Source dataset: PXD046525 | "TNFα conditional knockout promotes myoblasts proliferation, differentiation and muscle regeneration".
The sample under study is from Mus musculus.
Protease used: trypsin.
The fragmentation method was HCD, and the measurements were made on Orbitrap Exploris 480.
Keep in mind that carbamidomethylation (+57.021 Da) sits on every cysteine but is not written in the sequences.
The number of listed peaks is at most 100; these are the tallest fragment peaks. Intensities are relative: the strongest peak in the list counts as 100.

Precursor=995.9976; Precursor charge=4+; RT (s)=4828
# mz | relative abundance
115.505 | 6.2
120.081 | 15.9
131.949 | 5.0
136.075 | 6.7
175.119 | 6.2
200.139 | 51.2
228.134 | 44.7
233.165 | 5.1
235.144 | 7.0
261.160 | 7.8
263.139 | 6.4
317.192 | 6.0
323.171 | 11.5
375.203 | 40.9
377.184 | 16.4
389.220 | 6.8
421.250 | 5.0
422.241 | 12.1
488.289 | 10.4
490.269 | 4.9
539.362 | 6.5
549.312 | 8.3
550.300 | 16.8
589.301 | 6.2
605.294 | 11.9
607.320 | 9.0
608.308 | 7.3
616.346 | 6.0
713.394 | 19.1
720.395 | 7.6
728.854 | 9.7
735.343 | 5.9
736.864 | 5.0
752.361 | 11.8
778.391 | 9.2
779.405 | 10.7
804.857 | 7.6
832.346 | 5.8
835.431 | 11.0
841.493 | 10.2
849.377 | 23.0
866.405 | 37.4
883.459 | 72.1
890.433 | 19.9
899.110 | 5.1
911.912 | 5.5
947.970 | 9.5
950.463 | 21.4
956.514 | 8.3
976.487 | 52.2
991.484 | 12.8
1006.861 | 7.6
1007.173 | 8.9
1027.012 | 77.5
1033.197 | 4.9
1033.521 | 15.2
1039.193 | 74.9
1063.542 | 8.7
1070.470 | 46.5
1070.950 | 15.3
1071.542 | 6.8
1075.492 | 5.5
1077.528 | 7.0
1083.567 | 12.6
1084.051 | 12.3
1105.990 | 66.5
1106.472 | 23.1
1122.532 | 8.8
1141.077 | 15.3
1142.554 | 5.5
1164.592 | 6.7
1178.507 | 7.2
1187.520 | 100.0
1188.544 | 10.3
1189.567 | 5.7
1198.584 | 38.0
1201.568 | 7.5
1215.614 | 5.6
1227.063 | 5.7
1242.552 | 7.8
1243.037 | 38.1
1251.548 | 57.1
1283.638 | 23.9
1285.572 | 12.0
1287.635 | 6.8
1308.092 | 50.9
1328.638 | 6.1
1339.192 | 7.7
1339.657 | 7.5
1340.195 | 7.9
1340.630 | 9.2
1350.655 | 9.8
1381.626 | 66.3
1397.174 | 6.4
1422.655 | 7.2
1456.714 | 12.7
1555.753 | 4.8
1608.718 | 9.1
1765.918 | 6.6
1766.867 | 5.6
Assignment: VYNLDFNPPQVQGIDDITGEPLVQQEDDKPEAVAAR - very high, 99%
Mods: none
Calculated mass: 3979.9440 Da
Matched intensity: 49%
Protein: Adenylate kinase 4, mitochondrial (Ak4, Q9WUR9)
Location: 135-170
Species: Mus musculus
Matched peaks:
m/z 1027.012: y19 2+
m/z 1039.193: y29 3+
m/z 883.459: y16 2+
m/z 976.487: y18 2+
m/z 200.139: internal NL-CO
m/z 228.134: internal NL
m/z 1198.584: y22 2+
m/z 866.405: b7
m/z 1283.638: y24 2+
m/z 849.377: b7-NH3
m/z 713.394: y7
m/z 550.300: internal PPQVQ
m/z 377.184: b3
m/z 120.081: Imm-F
m/z 1141.077: y21 2+
m/z 991.484: precursor-H2O 4+
m/z 1456.714: y13
m/z 1083.567: y20 2+
m/z 422.241: internal PPQV
m/z 605.294: b5
m/z 752.361: b6
m/z 323.171: internal PPQ
m/z 841.493: y8
m/z 728.854: y13 2+
m/z 947.970: y17 2+
m/z 778.391: y14 2+
m/z 607.320: internal PPQVQG
m/z 956.514: y9
m/z 235.144: a2
m/z 1071.542: y10
m/z 1287.635: b11
m/z 1164.592: y32 3+
m/z 136.075: Imm-Y
m/z 1765.918: y16
m/z 263.139: b2
m/z 1397.174: y26 2+
m/z 589.301: y16 3+
m/z 175.119: y1
m/z 1328.638: y12
m/z 616.346: y6
m/z 317.192: y3
m/z 735.343: b6-NH3
m/z 1189.567: y22-H2O 2+
m/z 421.250: y8 2+
m/z 490.269: b4
m/z 1555.753: y14